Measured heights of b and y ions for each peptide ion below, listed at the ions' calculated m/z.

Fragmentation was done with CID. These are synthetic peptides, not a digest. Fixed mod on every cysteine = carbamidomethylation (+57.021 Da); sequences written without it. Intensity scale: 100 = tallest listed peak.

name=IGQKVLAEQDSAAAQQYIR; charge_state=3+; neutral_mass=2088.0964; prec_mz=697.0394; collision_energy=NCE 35
     Ion m/z            I          ion
--------------------------------------
     288.203           18           y2
     299.171            2           b3
     354.195            7         y5++
     389.714            5         y6++
     420.253            2         b8++
     425.233            6         y7++
     427.266            4           b4
     451.266           37           y3
     460.751            3         y8++
     484.282            6         b9++
     504.267            6         y9++
     526.335            9           b5
     541.796           15        b10++
     561.781            2        y10++
     579.325           42           y4
     585.312           23        b11++
     620.830           55        b12++
     625.810            7        y11++
     639.419           22           b6
     656.349           39        b13++
     690.331            6        y12++
     707.383           59           y5
     710.456           16           b7
     725.850            5        y13++
     755.897           40        b15++
     778.421           89           y6
     782.392            3        y14++
     819.926           46        b16++
     831.926            9        y15++
     839.499           13           b8
     849.458           83           y7
     895.973            3        y16++
     901.458           56        b17++
     920.495           19           y8
     958.000          100        b18++
     960.003            3        y17++
     967.557            7           b9
     988.513            2        y18++
    1007.527           10           y9
    1082.584            5          b10
    1122.554            6          y10
    1169.616            4          b11
    1240.653            6          b12
    1311.690            3          b13
    1382.727            4          b14

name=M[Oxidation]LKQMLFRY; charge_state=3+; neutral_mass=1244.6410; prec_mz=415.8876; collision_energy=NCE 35
     Ion m/z            I          ion
--------------------------------------
     182.081            5           y1
     243.129            4         y3++
     259.144            2         b4++
     261.127            3           b2
     299.671            9         y4++
     324.664            8         b5++
     338.182            7           y2
     365.191            4         y5++
     381.206           36         b6++
     389.222           12           b3
     485.251          100           y3
     493.268           10         y7++
     517.280           11           b4
     532.791            8         b8++
     549.810            5         y8++
     598.335           23           y4
     648.321           30           b5
     729.375            3           y5
     761.405            2           b6

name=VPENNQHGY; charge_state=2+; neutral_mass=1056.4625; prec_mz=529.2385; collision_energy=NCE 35
     Ion m/z            I          ion
--------------------------------------
     182.081            5           y1
     197.128            2           b2
     239.103            3           y2
     326.171            1           b3
     376.162            3           y3
     410.191            8         b7++
     431.178            2         y7++
     438.702           17         b8++
     479.704          100         y8++
     618.263            2           y5
     682.315            3           b6
     732.306            5           y6
     819.374            4           b7
     861.349            7           y7
     876.396            4           b8
     958.401            3           y8

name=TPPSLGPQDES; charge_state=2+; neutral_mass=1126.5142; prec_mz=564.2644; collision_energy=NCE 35
     Ion m/z            I          ion
--------------------------------------
     199.108            5           b2
     235.092            5           y2
     296.160            2           b3
     350.119           13           y3
     383.193           47           b4
     478.178           16           y4
     496.277          100           b5
     553.298           26           b6
     575.231           16           y5
     632.252           75           y6
     650.351            1           b7
     745.336           39           y7
     778.409           48           b8
     893.436           22           b9
     929.421            4           y9
    1022.479           31          b10

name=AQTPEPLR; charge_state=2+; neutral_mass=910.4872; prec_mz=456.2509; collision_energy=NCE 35
     Ion m/z            I          ion
--------------------------------------
     175.119            4           y1
     200.103           39           b2
     288.203            2           y2
     301.151           49           b3
     306.179            2         y5++
     356.703           12         y6++
     385.256            7           y3
     420.732            3         y7++
     514.298            1           y4
     527.246            3           b5
     611.351          100           y5
     712.399           74           y6
     737.383            3           b7

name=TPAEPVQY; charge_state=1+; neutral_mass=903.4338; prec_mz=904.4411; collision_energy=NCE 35
     Ion m/z            I          ion
--------------------------------------
     310.140           12           y2
     399.187           15           b4
     409.208            4           y3
     496.240            3           b5
     506.261          100           y4
     595.309           26           b6
     635.304            9           y5
     706.341            8           y6
     723.367           42           b7
     803.393            7           y7

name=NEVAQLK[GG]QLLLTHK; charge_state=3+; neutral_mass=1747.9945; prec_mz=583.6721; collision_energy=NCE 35
     Ion m/z            I          ion
--------------------------------------
     244.093           14           b2
     284.172            2           y2
     343.161           14           b3
     385.219            3           y3
     414.198            2           b4
     426.769            1         y7++
     498.303            5           y4
     542.257            1           b5
     547.838            5         y8++
     604.380            6         y9++
     611.388            6           y5
     655.341            2           b6
     668.409           10        y10++
     703.928           56        y11++
     724.472            4           y6
     753.462          100        y12++
     801.952            1        b13++
     817.983            7        y13++
     852.530            3           y7

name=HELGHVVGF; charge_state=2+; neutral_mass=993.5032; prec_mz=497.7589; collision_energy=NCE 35
     Ion m/z            I          ion
--------------------------------------
     166.086           14           y1
     223.108           12           y2
     267.109           10           b2
     287.640           27         b5++
     322.176           16           y3
     337.174           95         b6++
     380.193            2           b3
     386.709          100         b7++
     415.219           70         b8++
     421.245            3           y4
     437.214            2           b4
     574.273           28           b5
     615.325            2           y6
     673.342           47           b6
     728.409           14           y7
     772.410           11           b7
     829.432            5           b8
     857.452            6           y8

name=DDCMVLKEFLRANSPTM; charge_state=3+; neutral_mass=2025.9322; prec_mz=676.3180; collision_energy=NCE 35
     Ion m/z            I          ion
--------------------------------------
     251.106            2           y2
     348.159           12           y3
     391.092            2           b3
     435.191            6           y4
     569.749            2         b9++
     621.201           21           b5
     647.335            1        y11++
     704.342           13        b11++
     734.285            2           b6
     739.860            5        b12++
     753.411            2        y13++
     776.372            3           y7
     796.882           31        b13++
     818.931            2        y14++
     840.398           93        b14++
     888.924            9        b15++
     889.456            4           y8
     898.946            3        y15++
     939.448          100        b16++
     991.422            2           b8

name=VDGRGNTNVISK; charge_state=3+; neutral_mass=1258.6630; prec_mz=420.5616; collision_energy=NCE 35
     Ion m/z            I          ion
--------------------------------------
     147.113            1           y1
     215.103           14           b2
     234.145            4           y2
     331.198            2         y6++
     347.229           16           y3
     407.694            5         b8++
     446.297           10           y4
     457.228            3         b9++
     523.291           69        y10++
     557.286            1        b11++
     560.340            4           y5
     580.805          100        y11++
     599.290            1           b6
     661.388            1           y6
     814.380            1           b8

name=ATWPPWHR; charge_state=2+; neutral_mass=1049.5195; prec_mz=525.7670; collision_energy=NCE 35
     Ion m/z            I          ion
--------------------------------------
     175.119            4           y1
     298.159            5         y4++
     312.178            2           y2
     346.685           73         y5++
     359.171            4           b3
     438.711            4         b7++
     439.725           78         y6++
     456.224            2           b4
     490.248            4         y7++
     498.257           42           y3
     595.310           18           y4
     692.363          100           y5
     739.356            2           b6
     876.415            6           b7
     878.442            6           y6

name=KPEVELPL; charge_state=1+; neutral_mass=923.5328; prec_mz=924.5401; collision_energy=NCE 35
     Ion m/z            I          ion
--------------------------------------
     454.266            3           b4
     471.281            1           y4
     583.309            7           b5
     696.393          100           b6
     793.445           11           b7
     796.445            2           y7